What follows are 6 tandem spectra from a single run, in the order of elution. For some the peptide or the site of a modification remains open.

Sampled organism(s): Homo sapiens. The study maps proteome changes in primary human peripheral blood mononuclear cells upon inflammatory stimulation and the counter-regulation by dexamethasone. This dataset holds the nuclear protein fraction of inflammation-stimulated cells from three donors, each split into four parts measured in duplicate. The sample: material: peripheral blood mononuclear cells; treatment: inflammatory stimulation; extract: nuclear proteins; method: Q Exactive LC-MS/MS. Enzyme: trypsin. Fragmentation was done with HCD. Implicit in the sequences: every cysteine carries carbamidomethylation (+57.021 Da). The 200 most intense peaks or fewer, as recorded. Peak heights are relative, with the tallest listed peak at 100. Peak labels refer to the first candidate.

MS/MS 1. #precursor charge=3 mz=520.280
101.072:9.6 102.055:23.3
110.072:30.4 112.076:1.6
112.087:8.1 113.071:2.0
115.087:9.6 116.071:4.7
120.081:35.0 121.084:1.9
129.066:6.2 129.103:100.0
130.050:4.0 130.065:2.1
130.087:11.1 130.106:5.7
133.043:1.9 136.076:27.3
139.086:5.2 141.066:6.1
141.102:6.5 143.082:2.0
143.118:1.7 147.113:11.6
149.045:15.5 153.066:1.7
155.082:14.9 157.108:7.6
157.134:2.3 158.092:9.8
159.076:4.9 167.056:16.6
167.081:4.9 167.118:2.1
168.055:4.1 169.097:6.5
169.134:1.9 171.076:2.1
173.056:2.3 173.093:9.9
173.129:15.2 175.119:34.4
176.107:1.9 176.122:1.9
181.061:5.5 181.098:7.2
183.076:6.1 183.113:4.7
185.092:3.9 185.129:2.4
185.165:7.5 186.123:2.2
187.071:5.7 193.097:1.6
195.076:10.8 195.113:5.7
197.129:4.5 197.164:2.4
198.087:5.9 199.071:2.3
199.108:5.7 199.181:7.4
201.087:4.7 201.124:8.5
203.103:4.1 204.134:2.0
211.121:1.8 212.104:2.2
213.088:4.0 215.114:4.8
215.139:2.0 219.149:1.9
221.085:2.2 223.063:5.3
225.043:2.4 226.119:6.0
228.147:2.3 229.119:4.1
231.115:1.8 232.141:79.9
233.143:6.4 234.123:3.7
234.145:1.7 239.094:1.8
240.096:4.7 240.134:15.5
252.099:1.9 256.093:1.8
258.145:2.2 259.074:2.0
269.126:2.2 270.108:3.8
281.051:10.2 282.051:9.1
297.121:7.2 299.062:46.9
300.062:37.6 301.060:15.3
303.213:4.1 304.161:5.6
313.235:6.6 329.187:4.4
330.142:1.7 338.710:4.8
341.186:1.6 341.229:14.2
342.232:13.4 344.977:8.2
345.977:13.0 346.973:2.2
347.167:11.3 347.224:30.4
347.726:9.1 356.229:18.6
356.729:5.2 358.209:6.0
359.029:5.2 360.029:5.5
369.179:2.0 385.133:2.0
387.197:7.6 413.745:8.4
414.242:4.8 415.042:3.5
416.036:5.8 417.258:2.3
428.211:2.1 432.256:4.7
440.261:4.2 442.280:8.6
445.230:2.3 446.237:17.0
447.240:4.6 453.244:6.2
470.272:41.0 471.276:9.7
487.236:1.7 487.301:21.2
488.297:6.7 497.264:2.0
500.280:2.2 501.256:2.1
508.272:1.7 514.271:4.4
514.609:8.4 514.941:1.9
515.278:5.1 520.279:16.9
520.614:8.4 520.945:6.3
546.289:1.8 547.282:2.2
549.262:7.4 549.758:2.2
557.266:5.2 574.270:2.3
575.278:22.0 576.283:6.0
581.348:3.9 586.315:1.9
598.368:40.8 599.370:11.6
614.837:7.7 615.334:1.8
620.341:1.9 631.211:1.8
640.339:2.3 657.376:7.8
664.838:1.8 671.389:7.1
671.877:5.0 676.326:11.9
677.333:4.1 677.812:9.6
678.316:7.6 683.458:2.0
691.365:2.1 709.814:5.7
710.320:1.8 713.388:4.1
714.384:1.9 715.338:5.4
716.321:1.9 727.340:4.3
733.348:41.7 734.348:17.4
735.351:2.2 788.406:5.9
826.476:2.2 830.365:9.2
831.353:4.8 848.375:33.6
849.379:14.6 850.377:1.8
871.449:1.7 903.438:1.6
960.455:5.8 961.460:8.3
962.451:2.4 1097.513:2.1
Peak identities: 102.055 is imm. E; 112.087 is imm. R-NH3; 157.108 is y1-H2O; 158.092 is y1-NH3; 175.119 is y1; 176.122 is y1 M+1; 211.121 is b2-NH3; 215.114 is y2-NH3; 228.147 is b2; 232.141 is y2; 233.143 is y2 M+1; 234.145 is y2 M+2; 313.235 is a3; 330.142 is y3-NH3; 341.229 is b3; 347.167 is y3; 347.224 is b6-H2O++; 347.726 is b6-H2O++ M+1; 356.229 is b6++; 356.729 is b6++ M+1; 413.745 is b7++; 414.242 is b7++ M+1; 442.280 is a4; 446.237 is y4; 447.240 is y4 M+1; 453.244 is b4-NH3; 470.272 is b4; 471.276 is b4 M+1; 514.271 is p-H2O+++; 520.279 is p+++; 520.614 is p+++ M+1; 520.945 is p+++ M+2; 557.266 is y5-H2O; 575.278 is y5; 576.283 is y5 M+1; 598.368 is b5; 599.370 is b5 M+1; 676.326 is y6; 677.333 is y6 M+1; 715.338 is y7-H2O; 716.321 is y7-NH3; 733.348 is y7; 734.348 is y7 M+1; 735.351 is y7 M+2; 826.476 is b7; 830.365 is y8-H2O; 831.353 is y8-NH3; 848.375 is y8; 849.379 is y8 M+1; 850.377 is y8 M+2; 961.460 is y9
Ranked matches:
#1 RALEKLDGTEVN(+0.98)GR | 0.99
Mods: deamidation on N12
Taxon: Homo sapiens
Observed mass: 1557.818 Da
Order not fixed by the main ion series: R1-A2

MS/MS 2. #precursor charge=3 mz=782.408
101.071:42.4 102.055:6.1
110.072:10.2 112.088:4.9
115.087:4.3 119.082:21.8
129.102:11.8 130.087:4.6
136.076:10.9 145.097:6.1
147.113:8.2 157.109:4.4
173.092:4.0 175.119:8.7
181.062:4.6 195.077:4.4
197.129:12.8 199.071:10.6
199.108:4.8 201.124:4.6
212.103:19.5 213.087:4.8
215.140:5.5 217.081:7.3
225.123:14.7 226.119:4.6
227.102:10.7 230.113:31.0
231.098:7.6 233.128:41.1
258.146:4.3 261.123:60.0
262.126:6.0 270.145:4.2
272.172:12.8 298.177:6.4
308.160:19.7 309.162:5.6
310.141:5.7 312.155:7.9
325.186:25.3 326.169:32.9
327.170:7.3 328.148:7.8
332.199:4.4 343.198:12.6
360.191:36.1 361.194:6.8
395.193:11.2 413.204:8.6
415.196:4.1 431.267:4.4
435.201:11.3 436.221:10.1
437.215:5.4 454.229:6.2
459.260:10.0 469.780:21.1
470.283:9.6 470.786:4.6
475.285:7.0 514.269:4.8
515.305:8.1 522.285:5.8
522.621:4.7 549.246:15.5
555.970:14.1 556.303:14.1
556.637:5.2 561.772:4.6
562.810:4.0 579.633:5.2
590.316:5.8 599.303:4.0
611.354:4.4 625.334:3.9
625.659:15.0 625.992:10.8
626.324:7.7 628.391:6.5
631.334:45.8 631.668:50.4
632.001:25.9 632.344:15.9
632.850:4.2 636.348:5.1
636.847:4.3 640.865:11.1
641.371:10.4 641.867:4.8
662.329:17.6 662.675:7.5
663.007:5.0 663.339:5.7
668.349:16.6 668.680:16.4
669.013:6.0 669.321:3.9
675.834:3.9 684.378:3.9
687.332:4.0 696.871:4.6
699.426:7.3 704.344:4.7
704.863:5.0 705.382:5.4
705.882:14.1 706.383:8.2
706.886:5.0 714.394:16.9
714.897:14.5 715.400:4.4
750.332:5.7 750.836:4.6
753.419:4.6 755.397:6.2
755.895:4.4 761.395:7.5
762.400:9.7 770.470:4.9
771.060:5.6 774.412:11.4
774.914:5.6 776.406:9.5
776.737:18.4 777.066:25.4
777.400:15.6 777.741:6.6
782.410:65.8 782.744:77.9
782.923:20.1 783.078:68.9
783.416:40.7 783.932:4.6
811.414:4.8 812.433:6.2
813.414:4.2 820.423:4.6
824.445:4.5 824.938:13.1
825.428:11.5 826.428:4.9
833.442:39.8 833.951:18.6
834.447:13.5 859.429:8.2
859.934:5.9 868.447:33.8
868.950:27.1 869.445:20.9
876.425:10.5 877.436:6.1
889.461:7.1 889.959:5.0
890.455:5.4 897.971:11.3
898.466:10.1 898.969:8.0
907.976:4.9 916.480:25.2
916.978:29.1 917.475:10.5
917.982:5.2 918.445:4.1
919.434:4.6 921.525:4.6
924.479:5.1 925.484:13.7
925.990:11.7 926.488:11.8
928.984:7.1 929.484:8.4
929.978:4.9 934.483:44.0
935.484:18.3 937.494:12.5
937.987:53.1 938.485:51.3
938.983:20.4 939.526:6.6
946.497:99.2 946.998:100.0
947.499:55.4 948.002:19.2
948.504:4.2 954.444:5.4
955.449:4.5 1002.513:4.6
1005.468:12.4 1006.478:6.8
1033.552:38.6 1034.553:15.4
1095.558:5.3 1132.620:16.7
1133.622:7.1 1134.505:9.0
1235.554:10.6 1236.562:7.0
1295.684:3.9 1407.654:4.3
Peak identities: 101.071 is imm. Q; 102.055 is imm. E; 110.072 is imm. H; 112.088 is imm. R-NH3; 157.109 is y1-H2O; 175.119 is y1; 197.129 is a2; 225.123 is b2; 272.172 is y2; 298.177 is a3; 308.160 is b3-H2O; 309.162 is b3-H2O M+1; 310.141 is internal PET-H2O; 325.186 is internal LTQ-H2O; 326.169 is b3; 327.170 is b3 M+1; 328.148 is internal PET; 343.198 is internal LTQ; 436.221 is b4-H2O; 454.229 is b4; 469.780 is y9++; 470.283 is y9++ M+1; 470.786 is y9++ M+2; 515.305 is y4; 561.772 is b10++; 611.354 is y5-NH3; 628.391 is y5; 640.865 is y12++; 641.371 is y12++ M+1; 641.867 is y12++ M+2; 699.426 is y6; 704.344 is b12++; 705.382 is y13-H2O++; 705.882 is y13-NH3++; 706.383 is y13-NH3++ M+1; 706.886 is y13-NH3++ M+2; 714.394 is y13++; 714.897 is y13++ M+1; 715.400 is y13++ M+2; 770.470 is y7; 774.412 is y14-NH3++; 774.914 is y14-NH3++ M+1; 776.406 is p-H2O+++; 776.737 is p-NH3+++; 777.066 is p-NH3+++ M+1; 777.400 is p-NH3+++ M+2; 777.741 is p-NH3+++ M+3; 782.410 is p+++; 782.744 is p+++ M+1; 783.078 is p+++ M+2; 783.416 is p+++ M+3; 824.445 is y15-H2O++; 824.938 is y15-NH3++; 833.442 is y15++; 833.951 is y15++ M+1; 834.447 is y15++ M+2; 859.429 is b16++; 859.934 is b16++ M+1; 889.461 is y16-NH3++; 889.959 is y16-NH3++ M+1; 890.455 is y16-NH3++ M+2; 897.971 is y16++; 898.466 is y16++ M+1; 898.969 is y16++ M+2; 921.525 is y9-NH3; 937.494 is y17-H2O++; 937.987 is y17-NH3++; 938.485 is y17-NH3++ M+1; 938.983 is y17-NH3++ M+2; 946.497 is y17++; 946.998 is y17++ M+1; 947.499 is y17++ M+2; 948.002 is y17++ M+3; 1407.654 is b12
Ranked matches:
#1 (-17.03)-QLTQPETHFGREPAAAISRPR | 0.99
Mods: cyclisation to pyroglutamate on the N-terminus
Taxon: Homo sapiens
Observed mass: 2344.202 Da
Order not fixed by the main ion series: Q1-L2, T7-H8, R11-E12, P13-A14, S18-R19

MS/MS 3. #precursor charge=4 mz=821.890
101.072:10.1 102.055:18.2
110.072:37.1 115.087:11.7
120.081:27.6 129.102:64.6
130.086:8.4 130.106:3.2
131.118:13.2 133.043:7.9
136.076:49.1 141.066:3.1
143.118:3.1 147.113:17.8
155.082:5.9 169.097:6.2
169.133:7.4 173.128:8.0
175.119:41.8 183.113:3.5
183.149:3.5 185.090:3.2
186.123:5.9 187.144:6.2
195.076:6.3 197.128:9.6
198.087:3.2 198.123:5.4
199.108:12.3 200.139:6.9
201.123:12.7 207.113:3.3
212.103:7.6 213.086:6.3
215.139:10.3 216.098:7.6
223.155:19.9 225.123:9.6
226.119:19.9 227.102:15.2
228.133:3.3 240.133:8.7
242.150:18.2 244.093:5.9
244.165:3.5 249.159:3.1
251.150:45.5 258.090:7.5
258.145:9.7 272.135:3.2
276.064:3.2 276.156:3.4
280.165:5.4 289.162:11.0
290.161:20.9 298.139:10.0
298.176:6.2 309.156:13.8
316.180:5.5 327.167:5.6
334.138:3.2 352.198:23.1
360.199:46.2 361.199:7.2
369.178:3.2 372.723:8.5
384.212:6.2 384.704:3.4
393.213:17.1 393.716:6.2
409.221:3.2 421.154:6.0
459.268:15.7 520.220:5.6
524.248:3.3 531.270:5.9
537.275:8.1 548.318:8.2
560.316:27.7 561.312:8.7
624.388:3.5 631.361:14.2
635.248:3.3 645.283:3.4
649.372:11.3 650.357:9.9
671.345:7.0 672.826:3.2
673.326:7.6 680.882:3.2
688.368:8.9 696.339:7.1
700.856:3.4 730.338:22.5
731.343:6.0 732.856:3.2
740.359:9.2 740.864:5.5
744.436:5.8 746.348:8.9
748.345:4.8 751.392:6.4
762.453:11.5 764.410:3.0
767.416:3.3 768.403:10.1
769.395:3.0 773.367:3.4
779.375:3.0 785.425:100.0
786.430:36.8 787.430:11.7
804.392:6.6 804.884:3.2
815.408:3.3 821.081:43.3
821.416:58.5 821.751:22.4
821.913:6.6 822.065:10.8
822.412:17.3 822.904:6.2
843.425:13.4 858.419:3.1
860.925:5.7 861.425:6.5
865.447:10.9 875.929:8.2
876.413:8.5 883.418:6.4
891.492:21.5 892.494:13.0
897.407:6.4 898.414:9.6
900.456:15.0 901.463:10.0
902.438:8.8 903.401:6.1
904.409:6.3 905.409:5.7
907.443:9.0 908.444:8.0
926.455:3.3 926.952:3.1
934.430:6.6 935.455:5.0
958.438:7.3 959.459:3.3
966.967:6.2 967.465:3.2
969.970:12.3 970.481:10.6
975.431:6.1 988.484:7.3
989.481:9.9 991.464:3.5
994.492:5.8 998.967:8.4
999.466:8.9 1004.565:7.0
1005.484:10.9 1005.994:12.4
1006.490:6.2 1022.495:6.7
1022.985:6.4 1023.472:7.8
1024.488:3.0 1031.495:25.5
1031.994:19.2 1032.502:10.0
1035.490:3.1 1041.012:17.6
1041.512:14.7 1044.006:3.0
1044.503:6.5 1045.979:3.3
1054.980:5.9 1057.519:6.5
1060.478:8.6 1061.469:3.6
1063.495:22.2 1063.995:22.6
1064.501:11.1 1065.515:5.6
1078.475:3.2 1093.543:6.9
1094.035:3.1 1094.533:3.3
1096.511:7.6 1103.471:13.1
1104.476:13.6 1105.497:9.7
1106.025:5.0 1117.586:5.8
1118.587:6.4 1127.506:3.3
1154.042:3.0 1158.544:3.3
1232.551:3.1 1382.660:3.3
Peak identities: 101.072 is imm. Q; 102.055 is imm. E; 110.072 is imm. H; 133.043 is imm. C(cam); 136.076 is imm. Y; 169.133 is internal PV-CO; 173.128 is internal VT-CO; 175.119 is y1; 183.113 is internal VT-H2O; 185.090 is internal N(+0.98)P-CO; 186.123 is internal GK; 187.144 is internal LT-CO; 197.128 is internal PV; 198.123 is internal PQ-CO; 199.108 is internal TP; 201.123 is internal VT; 213.086 is internal N(+0.98)P; 215.139 is internal LT; 223.155 is a2; 226.119 is internal PQ; 228.133 is internal LGG; 251.150 is b2; 258.090 is internal PC; 272.135 is y2-NH3; 276.064 is internal CD; 280.165 is internal TPV-H2O; 289.162 is y2; 298.176 is internal TPV; 309.156 is internal PQT-H2O; 316.180 is b6-H2O++; 327.167 is internal PQT; 352.198 is b3; 360.199 is y3; 361.199 is y3 M+1; 372.723 is b7-H2O++; 384.212 is y7-H2O++; 384.704 is y7-NH3++; 393.213 is y7++; 393.716 is y7++ M+1; 421.154 is internal PCY; 459.268 is y4; 520.220 is internal PCYV; 548.318 is b5; 560.316 is y5; 631.361 is b6-H2O; 635.248 is internal PCYVD; 645.283 is y11++; 649.372 is b6; 671.345 is y6-NH3; 688.368 is y6; 744.436 is b7-H2O; 762.453 is b7; 767.416 is y7-H2O; 768.403 is y7-NH3; 785.425 is y7; 786.430 is y7 M+1; 787.430 is y7 M+2; 883.418 is y8-NH3; 891.492 is b8; 892.494 is b8 M+1; 900.456 is y8; 901.463 is y8 M+1; 989.481 is b18-H2O++; 1004.565 is b9; 1060.478 is y9; 1103.471 is y19-H2O++
Ranked matches:
#1 HLTPVTLELGGKN(+0.98)PCYVDDNCDPQTVANR | 0.55
#2 HLTPVTLELGGKNPCYVDDN(+0.98)CDPQTVANR | 0.30
#3 HLTPVTLELGGKNPCYVDDNCDPQTVANR selected as M+1 | 0.10
Observed mass: 3283.531 Da

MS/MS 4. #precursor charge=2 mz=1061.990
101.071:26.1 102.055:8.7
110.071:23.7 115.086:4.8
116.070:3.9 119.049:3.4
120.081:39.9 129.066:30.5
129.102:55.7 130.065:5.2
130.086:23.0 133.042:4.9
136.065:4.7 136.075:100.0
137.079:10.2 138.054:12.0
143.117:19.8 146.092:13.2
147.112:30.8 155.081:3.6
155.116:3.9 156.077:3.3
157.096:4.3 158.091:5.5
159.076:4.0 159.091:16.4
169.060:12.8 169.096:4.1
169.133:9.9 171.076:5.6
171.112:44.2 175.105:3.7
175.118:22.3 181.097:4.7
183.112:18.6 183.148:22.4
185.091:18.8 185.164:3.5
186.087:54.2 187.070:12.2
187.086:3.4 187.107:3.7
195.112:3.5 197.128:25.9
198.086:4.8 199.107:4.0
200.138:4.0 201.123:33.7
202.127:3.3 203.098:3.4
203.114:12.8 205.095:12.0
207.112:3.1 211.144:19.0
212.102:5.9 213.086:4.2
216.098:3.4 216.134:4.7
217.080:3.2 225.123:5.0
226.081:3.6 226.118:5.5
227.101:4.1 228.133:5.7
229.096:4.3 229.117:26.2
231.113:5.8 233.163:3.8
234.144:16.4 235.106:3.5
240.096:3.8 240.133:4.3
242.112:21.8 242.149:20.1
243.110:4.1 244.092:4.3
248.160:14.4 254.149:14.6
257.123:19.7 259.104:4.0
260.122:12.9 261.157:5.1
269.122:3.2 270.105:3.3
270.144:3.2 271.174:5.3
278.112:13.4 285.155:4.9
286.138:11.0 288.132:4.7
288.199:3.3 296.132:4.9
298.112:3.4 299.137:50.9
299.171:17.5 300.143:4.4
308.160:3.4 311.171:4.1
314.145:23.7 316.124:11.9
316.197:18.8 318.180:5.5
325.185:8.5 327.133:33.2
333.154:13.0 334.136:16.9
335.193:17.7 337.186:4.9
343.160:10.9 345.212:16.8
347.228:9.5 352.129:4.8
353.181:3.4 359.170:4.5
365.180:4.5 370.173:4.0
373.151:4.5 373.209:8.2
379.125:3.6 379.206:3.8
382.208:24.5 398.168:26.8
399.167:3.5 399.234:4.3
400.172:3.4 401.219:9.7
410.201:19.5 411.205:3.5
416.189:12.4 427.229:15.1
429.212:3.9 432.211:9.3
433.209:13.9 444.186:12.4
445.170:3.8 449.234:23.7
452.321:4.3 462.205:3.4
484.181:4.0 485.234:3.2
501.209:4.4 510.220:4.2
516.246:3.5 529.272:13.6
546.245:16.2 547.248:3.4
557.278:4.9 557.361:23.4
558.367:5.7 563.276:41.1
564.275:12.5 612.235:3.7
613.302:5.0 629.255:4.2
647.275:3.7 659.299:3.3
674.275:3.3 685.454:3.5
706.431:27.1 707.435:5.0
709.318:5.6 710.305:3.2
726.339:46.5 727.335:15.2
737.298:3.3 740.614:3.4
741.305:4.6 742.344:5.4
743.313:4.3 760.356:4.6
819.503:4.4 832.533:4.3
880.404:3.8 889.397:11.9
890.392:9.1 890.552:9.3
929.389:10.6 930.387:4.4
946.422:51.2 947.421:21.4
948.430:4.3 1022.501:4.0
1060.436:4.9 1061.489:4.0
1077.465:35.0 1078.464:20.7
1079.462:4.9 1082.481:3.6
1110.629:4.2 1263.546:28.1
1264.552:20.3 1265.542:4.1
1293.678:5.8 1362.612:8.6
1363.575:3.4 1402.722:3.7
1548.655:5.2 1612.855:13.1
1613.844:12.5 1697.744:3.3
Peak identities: 101.071 is imm. Q; 102.055 is imm. E; 120.081 is imm. F; 129.102 is y1-H2O; 130.086 is y1-NH3; 136.075 is imm. Y; 137.079 is imm. Y M+1; 143.117 is a2; 147.112 is y1; 159.091 is imm. W; 171.112 is b2; 186.087 is internal GAG; 242.149 is b3; 248.160 is y2; 257.123 is internal AGQ; 271.174 is a4; 286.138 is internal GEV; 298.112 is internal NNS-H2O; 299.171 is b4; 314.145 is internal GAGQ; 316.124 is internal NNS; 333.154 is internal GQF; 334.136 is internal FGE; 335.193 is y3; 352.129 is internal MGY; 399.234 is a5; 410.201 is b5-NH3; 411.205 is b5-NH3 M+1; 427.229 is b5; 432.211 is y4-NH3; 433.209 is internal FGEV; 449.234 is y4; 546.245 is y5-NH3; 547.248 is y5-NH3 M+1; 563.276 is y5; 564.275 is y5 M+1; 613.302 is b7-H2O; 709.318 is y6-NH3; 726.339 is y6; 742.344 is b8-H2O; 760.356 is b8; 889.397 is y7; 929.389 is y8-NH3; 930.387 is y8-NH3 M+1; 946.422 is y8; 947.421 is y8 M+1; 948.430 is y8 M+2; 1061.489 is p++; 1077.465 is y9; 1078.464 is y9 M+1; 1079.462 is y9 M+2; 1263.546 is y10; 1264.552 is y10 M+1; 1362.612 is y11
Ranked matches:
#1 LGAGQFGEVWMGYYNNSTK selected as M+1 | 0.90
Mods: none
Taxon: Homo sapiens
Observed mass: 2121.965 Da (M+1 peak)
Order not fixed by the main ion series: L1-G2, F6-E8
Apparently also in the isolation window: YYAVNFPM(+15.99)RDGIDDESYGQIFKPIISK (3+, m/z 1061.53): 234.144 is y2; 327.133 is b2; 347.228 is y3; 398.168 is b3; 557.361 is y5; 685.454 is y6

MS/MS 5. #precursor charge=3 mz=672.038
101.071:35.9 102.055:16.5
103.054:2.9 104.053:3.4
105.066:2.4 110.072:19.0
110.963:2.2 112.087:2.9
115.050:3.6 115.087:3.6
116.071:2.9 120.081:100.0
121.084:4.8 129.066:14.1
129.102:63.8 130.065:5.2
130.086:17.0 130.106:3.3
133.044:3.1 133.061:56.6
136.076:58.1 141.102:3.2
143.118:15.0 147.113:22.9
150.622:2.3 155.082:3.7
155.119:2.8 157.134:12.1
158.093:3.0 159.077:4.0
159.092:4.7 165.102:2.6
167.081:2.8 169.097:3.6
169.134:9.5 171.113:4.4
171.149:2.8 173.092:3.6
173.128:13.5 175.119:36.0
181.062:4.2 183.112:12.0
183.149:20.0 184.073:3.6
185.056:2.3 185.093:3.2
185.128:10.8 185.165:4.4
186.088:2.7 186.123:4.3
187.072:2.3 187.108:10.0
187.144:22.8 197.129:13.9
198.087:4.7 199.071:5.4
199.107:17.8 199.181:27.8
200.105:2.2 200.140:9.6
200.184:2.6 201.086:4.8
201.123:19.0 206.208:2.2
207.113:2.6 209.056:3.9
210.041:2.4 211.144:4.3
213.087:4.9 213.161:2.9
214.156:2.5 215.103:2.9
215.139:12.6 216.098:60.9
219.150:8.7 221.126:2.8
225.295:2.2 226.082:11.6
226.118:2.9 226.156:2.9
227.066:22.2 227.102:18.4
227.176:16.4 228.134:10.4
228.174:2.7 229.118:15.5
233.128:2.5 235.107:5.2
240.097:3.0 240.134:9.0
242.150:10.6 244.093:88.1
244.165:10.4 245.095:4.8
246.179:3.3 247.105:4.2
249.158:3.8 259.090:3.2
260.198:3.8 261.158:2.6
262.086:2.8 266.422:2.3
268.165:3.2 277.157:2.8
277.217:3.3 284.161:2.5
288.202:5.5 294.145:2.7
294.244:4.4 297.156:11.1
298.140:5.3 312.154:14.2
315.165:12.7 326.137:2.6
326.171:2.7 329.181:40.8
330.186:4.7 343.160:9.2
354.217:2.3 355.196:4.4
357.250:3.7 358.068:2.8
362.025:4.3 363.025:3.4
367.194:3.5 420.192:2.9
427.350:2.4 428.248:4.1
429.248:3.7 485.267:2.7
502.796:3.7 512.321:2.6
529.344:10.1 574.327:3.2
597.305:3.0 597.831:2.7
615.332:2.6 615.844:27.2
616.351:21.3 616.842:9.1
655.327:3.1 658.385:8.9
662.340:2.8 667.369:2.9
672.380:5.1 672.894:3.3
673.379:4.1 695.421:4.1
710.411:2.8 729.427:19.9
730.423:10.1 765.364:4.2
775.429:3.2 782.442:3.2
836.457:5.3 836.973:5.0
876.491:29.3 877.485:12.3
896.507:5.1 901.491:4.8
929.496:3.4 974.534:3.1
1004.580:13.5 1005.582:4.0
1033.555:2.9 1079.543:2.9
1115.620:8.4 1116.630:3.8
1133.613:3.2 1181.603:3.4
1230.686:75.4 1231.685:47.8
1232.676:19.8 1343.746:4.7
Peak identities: 101.071 is imm. Q; 102.055 is imm. E; 112.087 is imm. R-NH3; 120.081 is imm. F; 121.084 is imm. F M+1; 158.093 is y1-NH3; 175.119 is y1; 216.098 is a2; 226.082 is b2-H2O; 227.066 is b2-NH3; 244.093 is b2; 245.095 is b2 M+1; 288.202 is y2; 315.165 is a3; 326.137 is b3-NH3; 329.181 is internal SQL; 330.186 is internal SQL M+1; 343.160 is b3; 355.196 is internal PEK; 428.248 is internal VSQL; 502.796 is y8++; 512.321 is y4-NH3; 529.344 is y4; 615.844 is y10++; 616.351 is y10++ M+1; 658.385 is y5; 729.427 is y6; 876.491 is y7; 1004.580 is y8; 1005.582 is y8 M+1; 1115.620 is y9-H2O; 1116.630 is y9-H2O M+1; 1230.686 is y10; 1231.685 is y10 M+1
Ranked matches:
#1 NQ(+0.98)VSQLLPEKFAEQLIR | 0.60
#2 N(+0.98)QVSQLLPEKFAEQLIR | 0.40
The doubt is over which residue is modified.
Taxon: Homo sapiens
Observed mass: 2013.092 Da

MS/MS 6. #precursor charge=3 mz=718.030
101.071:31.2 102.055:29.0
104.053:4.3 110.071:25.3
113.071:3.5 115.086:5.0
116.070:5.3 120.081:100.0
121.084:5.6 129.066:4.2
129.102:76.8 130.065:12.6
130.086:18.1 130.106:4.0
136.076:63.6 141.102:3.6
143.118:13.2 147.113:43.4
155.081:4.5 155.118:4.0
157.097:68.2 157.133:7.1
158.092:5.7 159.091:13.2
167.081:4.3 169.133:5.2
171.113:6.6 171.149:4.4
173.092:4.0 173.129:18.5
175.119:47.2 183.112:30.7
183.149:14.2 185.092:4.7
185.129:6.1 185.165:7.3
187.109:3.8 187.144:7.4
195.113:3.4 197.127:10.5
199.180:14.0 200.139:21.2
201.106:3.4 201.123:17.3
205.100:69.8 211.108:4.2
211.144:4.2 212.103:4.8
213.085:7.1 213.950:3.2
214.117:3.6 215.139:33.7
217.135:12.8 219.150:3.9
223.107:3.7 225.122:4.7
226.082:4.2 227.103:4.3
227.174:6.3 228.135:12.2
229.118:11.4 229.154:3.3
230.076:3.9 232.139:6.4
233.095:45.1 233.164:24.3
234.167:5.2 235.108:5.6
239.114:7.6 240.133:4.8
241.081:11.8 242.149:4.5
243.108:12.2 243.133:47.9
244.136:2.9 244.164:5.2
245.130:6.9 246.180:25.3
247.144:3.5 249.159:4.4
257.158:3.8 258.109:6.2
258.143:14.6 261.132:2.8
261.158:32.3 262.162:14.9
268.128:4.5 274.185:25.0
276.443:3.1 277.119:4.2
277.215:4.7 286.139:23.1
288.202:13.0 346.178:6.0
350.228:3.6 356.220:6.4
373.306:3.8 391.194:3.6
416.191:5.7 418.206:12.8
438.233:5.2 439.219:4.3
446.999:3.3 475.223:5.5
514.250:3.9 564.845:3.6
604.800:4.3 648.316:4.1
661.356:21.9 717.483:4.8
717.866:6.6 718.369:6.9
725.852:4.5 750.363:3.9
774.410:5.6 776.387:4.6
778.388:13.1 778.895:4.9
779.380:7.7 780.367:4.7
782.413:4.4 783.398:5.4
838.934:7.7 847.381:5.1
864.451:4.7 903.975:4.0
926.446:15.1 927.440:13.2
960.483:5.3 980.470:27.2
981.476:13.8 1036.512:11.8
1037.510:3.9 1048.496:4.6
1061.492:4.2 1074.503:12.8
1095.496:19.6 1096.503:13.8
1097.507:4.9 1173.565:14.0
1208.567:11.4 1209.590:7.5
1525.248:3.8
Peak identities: 101.071 is imm. Q; 102.055 is imm. E; 104.053 is imm. M; 120.081 is imm. F; 121.084 is imm. F M+1; 129.102 is y1-H2O; 130.086 is y1-NH3; 130.106 is y1-H2O M+1; 147.113 is y1; 201.106 is y4-NH3++; 205.100 is a2; 229.154 is y2-NH3; 233.095 is b2; 246.180 is y2; 286.139 is internal LDG; 346.178 is b3; 356.220 is internal LEL; 416.191 is internal DSRG; 475.223 is b4; 604.800 is y11++; 661.356 is y6; 725.852 is y13++; 776.387 is y7; 838.934 is y15++; 926.446 is b8-NH3; 980.470 is y9; 981.476 is y9 M+1; 1095.496 is y10; 1096.503 is y10 M+1; 1097.507 is y10 M+2; 1208.567 is y11
Ranked matches:
#1 TMLELLNQLDGFDSRGDVK selected as M+1 | 0.90
Mods: none
Taxon: Homo sapiens
Observed mass: 2151.068 Da (M+1 peak)
Order not fixed by the main ion series: T1-M2, N7-Q8, G11-F12, S14-D17